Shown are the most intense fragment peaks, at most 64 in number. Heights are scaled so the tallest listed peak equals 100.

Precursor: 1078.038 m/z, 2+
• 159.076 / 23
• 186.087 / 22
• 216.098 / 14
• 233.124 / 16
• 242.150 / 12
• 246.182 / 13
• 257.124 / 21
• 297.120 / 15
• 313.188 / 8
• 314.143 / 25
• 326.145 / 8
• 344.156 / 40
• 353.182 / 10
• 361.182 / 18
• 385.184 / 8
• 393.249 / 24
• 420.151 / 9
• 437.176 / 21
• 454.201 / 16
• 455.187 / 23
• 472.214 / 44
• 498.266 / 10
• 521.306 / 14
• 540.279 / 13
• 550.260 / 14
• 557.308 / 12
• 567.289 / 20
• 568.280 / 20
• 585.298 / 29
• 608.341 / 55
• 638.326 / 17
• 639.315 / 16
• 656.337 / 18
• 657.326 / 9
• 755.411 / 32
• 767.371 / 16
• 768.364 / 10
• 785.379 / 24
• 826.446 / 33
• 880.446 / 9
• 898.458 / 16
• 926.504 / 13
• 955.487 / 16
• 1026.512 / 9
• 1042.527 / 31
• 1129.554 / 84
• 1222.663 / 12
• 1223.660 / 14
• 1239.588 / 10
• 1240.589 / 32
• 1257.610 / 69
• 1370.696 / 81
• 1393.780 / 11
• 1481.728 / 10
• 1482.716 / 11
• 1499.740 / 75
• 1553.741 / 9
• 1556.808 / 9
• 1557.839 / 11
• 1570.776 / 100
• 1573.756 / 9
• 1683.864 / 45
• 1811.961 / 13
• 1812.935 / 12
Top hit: SAGQQLAELQSSEAFSQFVK - confident
Modified residues: none
Intensity explained: 81%
Cleavages seen: 17 of 19
From protein: Uncharacterized protein (Esi_0177_0024, D7FN86)
Protein's organism: Ectocarpus siliculosus
Measured neutral mass: 2154.061 Da
Order taken from the database: S1-A2, V19-K20
Annotation: 159.076 [b2], 186.087 [int. GQ], 216.098 [b3], 242.150 [int. QL], 246.182 [y2], 257.124 [int. QQ], 313.188 [int. QLA], 314.143 [int. GQQ], 326.145 [b4-H2O], 344.156 [b4], 385.184 [int. AGQQ], 393.249 [y3], 454.201 [b5-H2O], 455.187 [b5-NH3], 472.214 [b5], 521.306 [y4], 557.308 [a6], 567.289 [b6-H2O], 585.298 [b6], 608.341 [y5], 638.326 [b7-H2O], 639.315 [b7-NH3], 656.337 [b7], 755.411 [y6], 767.371 [b8-H2O], 785.379 [b8], 826.446 [y7], 880.446 [b9-H2O], 898.458 [b9], 955.487 [y8], 1026.512 [b10], 1042.527 [y9], 1129.554 [y10], 1240.589 [y11-NH3], 1257.610 [y11], 1370.696 [y12], 1481.728 [y13-H2O], 1482.716 [y13-NH3], 1499.740 [y13], 1553.741 [y14-NH3], 1570.776 [y14], 1683.864 [y15]

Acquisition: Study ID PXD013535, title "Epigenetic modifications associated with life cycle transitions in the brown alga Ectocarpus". Sample from Ectocarpus siliculosus. Sample details: strain: Ec32; material: histones from isolated nuclei; extract: acid-extracted histones, SDS-PAGE gel band, protease digest. Protease used: trypsin. For these measurements the instrument was Q Exactive HF-X and fragmentation was done by HCD.